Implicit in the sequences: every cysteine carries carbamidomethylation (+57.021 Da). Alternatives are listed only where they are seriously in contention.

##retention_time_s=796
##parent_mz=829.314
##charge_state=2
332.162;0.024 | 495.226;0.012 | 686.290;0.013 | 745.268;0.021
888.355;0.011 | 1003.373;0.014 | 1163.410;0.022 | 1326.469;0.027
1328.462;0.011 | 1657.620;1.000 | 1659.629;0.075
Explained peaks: 686.290 y5; 888.355 y7 +SD; 1003.373 y8 +D; 1163.410 y9 +C; 1326.469 y10 +Y; 745.268 y11(2+) +Y; 332.162 b3 +PAY; 495.226 b4 +Y; 1657.620 p
Best candidate: PAYYCDSDSYCEK (strong)
Cleavages seen: 6 of 12
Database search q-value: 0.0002
Protein match: Tenascin-X (AM587_10013339, W2J8M9)
Residues: 24-36
Residues the ladder does not order: P1-A2, S7-D8, S9-K13

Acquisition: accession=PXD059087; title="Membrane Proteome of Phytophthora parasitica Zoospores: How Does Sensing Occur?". The biological source of the sample is Phytophthora nicotianae. Peptides were produced with trypsin as the protease. Instrument of acquisition: timsTOF Pro.